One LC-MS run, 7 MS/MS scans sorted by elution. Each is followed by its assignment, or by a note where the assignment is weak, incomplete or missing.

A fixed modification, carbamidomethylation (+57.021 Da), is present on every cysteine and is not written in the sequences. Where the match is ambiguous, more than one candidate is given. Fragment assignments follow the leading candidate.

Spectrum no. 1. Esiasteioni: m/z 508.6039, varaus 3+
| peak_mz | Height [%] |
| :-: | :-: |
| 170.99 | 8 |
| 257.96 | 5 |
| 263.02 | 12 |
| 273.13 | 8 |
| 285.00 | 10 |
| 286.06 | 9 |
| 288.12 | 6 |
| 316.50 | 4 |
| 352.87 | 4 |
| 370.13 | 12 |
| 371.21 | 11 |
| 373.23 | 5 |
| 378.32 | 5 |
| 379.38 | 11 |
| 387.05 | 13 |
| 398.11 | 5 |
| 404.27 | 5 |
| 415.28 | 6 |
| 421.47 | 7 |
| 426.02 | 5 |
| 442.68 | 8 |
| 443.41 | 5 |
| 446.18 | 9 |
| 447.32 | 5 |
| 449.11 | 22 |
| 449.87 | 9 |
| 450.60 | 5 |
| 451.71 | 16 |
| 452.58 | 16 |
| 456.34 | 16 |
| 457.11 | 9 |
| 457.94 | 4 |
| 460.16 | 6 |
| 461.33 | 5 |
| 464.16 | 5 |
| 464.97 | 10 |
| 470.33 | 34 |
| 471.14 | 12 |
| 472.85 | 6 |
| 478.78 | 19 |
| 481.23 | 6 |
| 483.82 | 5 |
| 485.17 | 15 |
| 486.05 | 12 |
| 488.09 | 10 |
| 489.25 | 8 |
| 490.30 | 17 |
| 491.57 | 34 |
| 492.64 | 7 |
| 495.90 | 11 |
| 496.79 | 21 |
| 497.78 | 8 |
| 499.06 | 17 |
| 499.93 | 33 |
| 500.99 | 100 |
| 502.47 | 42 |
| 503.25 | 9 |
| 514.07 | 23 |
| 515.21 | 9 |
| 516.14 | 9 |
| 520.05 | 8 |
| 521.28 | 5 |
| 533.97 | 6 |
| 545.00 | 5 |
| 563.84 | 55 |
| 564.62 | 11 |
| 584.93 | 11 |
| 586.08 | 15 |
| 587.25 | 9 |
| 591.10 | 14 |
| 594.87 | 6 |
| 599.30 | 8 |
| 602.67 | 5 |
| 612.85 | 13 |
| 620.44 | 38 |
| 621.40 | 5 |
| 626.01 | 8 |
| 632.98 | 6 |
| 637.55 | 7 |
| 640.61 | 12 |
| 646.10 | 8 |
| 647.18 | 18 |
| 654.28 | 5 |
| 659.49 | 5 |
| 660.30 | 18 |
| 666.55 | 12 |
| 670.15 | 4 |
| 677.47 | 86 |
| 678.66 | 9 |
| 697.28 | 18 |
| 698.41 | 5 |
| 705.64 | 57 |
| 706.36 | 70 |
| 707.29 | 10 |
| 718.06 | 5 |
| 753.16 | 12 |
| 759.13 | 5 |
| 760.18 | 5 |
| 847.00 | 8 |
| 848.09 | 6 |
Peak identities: 170.99 = b(2); 285.00 = b(3); 398.11 = b(4); 485.17 = b(5); 502.47 = prec-H2O 3+; 514.07 = y(4); 515.21 = y(4) M+1; 563.84 = y(9) 2+; 620.44 = y(10) 2+; 660.30 = y(5)-NH3; 677.47 = y(11) 2+ or y(5); 706.36 = y(12) 2+
Match: IGNLSFQSYRPNK
Posterior probability: 65%

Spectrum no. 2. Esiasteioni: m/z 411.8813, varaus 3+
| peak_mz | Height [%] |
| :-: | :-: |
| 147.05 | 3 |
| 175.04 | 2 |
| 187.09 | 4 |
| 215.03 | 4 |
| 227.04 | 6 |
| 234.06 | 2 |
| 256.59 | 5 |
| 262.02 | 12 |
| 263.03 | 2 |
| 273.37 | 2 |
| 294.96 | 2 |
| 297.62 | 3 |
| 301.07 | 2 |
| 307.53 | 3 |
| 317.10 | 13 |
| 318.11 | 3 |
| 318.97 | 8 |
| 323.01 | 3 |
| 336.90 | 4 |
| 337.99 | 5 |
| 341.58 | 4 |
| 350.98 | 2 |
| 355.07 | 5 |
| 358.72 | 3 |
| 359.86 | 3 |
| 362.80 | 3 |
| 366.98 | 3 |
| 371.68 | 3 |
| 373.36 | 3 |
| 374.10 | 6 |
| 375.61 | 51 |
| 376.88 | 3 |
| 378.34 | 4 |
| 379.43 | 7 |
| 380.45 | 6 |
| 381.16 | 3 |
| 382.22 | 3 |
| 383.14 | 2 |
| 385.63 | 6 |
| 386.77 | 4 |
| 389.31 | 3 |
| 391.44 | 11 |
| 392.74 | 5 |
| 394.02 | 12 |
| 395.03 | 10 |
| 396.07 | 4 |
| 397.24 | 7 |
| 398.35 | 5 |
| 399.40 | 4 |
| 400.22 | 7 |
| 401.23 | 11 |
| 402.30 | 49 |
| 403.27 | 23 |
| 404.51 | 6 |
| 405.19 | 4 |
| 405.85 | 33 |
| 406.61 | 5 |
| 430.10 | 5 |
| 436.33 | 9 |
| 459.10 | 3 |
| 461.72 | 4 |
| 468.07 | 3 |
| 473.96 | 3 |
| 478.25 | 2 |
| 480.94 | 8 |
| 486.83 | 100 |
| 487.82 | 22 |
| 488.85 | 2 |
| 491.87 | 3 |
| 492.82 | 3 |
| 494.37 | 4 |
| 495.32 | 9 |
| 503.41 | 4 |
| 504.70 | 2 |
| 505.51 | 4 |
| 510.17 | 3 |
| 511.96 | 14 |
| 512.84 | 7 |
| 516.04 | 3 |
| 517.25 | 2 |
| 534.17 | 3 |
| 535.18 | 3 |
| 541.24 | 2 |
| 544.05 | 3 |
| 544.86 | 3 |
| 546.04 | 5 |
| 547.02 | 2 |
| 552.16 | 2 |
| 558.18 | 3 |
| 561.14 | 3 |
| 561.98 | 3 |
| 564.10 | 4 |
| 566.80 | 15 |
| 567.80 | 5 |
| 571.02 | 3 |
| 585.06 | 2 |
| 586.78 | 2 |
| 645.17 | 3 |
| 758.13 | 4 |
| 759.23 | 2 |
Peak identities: 262.02 = b(2) or y(2); 405.85 = prec-H2O 3+; 436.33 = y(7) 2+; 486.83 = y(8) 2+ or b(8) 2+; 566.80 = y(9) 2+
Match: TCTLLVHFDK
Posterior probability: 50%

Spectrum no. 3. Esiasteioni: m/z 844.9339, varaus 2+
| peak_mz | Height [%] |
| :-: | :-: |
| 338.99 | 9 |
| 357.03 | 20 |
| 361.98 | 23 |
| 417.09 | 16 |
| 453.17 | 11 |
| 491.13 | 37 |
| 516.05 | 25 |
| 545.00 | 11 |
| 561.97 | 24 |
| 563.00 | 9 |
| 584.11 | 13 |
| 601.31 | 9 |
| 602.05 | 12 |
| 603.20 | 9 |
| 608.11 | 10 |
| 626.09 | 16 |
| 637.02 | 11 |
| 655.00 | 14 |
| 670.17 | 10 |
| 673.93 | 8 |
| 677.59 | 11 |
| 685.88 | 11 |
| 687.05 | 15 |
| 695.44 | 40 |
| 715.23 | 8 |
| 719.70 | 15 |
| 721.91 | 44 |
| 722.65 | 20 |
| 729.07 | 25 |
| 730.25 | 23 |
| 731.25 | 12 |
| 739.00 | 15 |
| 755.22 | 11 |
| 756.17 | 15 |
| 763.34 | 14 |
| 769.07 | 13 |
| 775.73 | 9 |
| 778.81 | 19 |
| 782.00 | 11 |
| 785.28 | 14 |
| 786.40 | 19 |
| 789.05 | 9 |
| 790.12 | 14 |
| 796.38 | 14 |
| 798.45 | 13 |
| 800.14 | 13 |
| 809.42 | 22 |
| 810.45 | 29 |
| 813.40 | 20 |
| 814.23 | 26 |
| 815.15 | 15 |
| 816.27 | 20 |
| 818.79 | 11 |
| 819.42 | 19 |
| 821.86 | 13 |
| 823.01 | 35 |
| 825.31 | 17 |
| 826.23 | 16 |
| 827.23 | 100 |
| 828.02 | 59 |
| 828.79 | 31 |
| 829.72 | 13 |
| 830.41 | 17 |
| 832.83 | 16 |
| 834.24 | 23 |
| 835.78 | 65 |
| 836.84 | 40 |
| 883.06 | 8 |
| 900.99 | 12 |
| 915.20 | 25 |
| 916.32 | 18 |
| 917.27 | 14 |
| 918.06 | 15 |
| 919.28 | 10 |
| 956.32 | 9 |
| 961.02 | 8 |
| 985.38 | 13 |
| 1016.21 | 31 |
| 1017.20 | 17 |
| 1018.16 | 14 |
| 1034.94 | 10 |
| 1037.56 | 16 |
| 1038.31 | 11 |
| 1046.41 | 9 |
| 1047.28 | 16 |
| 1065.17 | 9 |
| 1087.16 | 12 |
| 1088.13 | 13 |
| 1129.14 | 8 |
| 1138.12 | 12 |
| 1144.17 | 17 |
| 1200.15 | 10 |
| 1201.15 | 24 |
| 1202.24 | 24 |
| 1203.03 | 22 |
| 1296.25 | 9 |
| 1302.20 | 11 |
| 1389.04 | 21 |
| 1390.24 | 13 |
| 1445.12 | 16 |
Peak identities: 417.09 = y(3); 516.05 = y(4); 545.00 = b(5); 584.11 = b(6)-H2O; 602.05 = b(6); 655.00 = b(7)-H2O; 695.44 = y(14) 2+; 729.07 = y(6); 756.17 = b(8)-H2O; 827.23 = b(9)-H2O or y(7)-NH3; 835.78 = prec-H2O 2+; 915.20 = y(8); 916.32 = y(8) M+1; 1016.21 = y(9); 1017.20 = y(9) M+1; 1087.16 = y(10); 1144.17 = y(11); 1201.15 = y(12); 1302.20 = y(13)
Match: LWSTGGATADNVVLER
Posterior probability: 70%

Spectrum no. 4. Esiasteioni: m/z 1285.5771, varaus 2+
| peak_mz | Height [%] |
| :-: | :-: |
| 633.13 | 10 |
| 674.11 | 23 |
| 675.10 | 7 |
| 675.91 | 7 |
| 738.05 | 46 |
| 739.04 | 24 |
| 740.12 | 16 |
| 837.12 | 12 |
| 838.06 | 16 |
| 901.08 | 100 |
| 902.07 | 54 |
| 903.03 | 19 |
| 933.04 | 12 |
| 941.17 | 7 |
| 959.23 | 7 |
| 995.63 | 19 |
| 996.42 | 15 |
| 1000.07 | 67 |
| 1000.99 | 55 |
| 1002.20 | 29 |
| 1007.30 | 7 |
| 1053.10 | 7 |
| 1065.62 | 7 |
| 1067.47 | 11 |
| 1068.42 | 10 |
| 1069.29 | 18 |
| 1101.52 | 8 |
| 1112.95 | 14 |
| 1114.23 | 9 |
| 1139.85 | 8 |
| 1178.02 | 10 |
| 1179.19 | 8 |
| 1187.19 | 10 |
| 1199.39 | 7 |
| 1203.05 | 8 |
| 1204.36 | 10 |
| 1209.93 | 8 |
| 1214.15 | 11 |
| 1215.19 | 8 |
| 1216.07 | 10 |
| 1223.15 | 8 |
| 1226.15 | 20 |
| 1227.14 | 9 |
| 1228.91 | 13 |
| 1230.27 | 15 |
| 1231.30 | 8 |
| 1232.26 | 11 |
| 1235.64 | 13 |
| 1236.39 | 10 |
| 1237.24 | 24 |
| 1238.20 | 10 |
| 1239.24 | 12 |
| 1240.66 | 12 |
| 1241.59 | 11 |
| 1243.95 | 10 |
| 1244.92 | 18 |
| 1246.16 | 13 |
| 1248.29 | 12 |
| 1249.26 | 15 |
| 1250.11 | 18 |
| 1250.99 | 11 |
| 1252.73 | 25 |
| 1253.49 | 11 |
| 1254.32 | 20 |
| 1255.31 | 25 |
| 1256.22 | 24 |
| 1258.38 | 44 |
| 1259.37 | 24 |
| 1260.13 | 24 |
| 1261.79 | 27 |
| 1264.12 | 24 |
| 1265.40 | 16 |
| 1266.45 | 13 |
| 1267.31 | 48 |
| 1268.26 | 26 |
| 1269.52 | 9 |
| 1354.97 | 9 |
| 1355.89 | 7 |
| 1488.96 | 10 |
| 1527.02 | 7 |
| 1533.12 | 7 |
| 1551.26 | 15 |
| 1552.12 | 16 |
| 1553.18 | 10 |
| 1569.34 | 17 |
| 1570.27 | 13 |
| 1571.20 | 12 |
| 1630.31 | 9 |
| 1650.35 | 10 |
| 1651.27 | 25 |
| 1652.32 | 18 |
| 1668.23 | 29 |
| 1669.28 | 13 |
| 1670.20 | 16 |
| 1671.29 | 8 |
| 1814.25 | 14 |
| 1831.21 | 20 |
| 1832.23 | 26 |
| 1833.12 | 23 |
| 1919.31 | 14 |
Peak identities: -
Match: not identified

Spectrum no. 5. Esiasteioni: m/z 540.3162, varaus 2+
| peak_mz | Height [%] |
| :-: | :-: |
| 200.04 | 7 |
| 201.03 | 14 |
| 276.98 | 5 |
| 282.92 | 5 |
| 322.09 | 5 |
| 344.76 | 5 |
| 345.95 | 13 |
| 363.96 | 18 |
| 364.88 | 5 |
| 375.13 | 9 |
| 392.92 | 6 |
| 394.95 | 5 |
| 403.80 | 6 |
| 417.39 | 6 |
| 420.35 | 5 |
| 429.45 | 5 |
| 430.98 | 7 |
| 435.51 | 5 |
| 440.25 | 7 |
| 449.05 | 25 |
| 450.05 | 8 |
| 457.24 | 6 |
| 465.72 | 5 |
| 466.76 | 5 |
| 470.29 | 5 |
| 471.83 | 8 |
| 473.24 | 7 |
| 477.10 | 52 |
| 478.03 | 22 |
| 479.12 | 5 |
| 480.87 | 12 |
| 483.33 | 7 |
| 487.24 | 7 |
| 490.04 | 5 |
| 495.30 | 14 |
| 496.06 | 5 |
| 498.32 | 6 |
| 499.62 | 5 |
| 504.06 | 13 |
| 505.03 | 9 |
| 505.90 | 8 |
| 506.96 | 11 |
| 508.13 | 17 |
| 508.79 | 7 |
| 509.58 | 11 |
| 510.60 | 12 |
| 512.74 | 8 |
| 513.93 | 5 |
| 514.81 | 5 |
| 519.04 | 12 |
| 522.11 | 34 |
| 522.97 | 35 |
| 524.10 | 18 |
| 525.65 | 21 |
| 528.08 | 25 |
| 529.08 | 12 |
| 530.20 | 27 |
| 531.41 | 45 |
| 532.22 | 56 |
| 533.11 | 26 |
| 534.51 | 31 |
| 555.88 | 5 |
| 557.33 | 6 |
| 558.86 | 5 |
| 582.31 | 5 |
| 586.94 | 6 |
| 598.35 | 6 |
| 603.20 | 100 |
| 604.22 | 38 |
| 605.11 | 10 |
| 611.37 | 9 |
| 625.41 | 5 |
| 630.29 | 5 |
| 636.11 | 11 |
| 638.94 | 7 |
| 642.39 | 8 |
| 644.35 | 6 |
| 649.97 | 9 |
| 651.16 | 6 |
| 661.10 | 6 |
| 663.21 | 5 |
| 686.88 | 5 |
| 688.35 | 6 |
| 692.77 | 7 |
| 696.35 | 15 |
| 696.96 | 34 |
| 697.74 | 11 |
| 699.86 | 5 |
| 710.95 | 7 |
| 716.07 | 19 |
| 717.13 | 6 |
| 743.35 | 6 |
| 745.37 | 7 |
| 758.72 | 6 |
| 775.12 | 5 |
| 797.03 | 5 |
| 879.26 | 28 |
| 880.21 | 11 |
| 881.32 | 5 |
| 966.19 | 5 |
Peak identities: 201.03 = b(2); 322.09 = y(2); 345.95 = b(3)-H2O; 363.96 = b(3); 364.88 = b(3) M+1; 375.13 = y(3)-H2O; 392.92 = y(3); 477.10 = b(4); 478.03 = b(4) M+1; 531.41 = prec-H2O 2+; 532.22 = prec-NH3 2+; 603.20 = y(5); 604.22 = y(5) M+1; 716.07 = y(6); 717.13 = y(6) M+1; 879.26 = y(7); 880.21 = y(7) M+1
Match: ISYLPLAFR
Posterior probability: 90%
Calculated monoisotopic mass: 1078.6175 Da; Share of listed intensity explained: 36%; Bond coverage: 5 of 8; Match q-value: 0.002

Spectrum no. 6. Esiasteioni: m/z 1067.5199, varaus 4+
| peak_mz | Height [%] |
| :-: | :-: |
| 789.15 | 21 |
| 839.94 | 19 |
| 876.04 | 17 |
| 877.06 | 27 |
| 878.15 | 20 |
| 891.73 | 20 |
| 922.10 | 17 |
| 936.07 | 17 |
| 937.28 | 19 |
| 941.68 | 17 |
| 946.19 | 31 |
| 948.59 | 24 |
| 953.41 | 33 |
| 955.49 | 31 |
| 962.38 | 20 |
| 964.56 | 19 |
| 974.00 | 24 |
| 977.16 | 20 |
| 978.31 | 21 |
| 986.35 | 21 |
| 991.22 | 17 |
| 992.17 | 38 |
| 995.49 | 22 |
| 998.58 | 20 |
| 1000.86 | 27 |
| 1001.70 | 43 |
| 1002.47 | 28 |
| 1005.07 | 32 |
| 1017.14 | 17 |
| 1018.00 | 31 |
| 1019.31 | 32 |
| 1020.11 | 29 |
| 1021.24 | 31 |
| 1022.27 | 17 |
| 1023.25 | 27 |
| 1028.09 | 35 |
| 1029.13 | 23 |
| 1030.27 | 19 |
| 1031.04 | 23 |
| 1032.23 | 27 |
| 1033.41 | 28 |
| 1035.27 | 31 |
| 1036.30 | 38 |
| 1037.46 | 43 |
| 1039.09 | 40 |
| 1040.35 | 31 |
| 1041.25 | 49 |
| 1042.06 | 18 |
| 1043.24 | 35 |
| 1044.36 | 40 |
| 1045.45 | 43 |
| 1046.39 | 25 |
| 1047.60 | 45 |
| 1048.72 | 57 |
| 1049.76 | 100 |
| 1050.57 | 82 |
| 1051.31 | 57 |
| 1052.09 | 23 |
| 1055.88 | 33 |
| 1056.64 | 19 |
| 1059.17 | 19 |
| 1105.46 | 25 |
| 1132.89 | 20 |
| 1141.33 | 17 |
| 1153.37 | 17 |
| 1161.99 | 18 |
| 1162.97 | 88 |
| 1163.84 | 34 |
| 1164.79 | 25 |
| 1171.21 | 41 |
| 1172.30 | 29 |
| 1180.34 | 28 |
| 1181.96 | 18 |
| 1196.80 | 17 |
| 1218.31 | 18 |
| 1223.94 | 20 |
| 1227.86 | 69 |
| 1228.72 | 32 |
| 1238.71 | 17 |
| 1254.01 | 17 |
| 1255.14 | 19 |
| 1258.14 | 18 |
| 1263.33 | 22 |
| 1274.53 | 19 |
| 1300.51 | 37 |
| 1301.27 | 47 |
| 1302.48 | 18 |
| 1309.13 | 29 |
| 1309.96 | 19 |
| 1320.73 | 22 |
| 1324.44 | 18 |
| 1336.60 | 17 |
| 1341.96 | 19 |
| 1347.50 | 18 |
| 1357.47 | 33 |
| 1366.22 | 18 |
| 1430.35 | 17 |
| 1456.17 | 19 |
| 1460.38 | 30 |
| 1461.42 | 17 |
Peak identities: -
Match: no reliable match

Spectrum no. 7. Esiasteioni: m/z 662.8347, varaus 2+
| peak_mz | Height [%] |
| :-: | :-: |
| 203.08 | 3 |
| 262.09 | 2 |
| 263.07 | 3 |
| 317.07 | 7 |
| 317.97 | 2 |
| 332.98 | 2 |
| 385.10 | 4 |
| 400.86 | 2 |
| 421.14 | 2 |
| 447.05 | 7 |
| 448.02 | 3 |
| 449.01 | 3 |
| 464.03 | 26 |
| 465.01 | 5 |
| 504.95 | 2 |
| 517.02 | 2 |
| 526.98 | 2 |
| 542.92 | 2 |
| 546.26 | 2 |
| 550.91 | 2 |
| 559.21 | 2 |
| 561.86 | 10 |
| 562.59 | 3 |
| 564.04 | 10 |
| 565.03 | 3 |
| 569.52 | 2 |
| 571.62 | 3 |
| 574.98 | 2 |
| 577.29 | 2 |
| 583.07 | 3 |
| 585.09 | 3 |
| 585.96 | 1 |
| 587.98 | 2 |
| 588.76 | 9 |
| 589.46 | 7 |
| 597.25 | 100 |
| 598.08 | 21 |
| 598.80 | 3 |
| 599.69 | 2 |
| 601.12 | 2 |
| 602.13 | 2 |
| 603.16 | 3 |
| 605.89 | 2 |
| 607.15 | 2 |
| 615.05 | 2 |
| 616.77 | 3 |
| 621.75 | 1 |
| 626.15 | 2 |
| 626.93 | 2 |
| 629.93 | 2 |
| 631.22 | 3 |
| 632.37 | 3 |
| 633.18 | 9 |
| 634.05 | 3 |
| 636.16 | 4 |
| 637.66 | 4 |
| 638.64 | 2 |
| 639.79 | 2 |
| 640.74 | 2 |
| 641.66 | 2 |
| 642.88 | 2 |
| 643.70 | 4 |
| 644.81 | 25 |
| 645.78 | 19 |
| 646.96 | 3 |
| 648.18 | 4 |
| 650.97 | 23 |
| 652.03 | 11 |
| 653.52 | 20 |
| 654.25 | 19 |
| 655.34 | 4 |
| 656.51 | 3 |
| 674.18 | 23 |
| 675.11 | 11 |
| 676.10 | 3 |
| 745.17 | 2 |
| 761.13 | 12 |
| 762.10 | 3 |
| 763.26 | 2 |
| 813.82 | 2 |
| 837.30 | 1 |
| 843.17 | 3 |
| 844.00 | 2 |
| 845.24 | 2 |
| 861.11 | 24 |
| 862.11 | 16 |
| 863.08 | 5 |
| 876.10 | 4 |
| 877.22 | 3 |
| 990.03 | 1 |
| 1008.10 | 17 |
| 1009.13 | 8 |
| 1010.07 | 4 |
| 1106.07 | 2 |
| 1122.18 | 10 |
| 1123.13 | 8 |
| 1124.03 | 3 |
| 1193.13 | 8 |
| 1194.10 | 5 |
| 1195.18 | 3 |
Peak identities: -
Match: no confident match

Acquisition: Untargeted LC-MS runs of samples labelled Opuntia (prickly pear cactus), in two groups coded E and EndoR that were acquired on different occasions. Enzyme used for proteolysis: trypsin. Fragmentation used: CID. Fragment masses are of low resolution, good to about 0.5 m/z.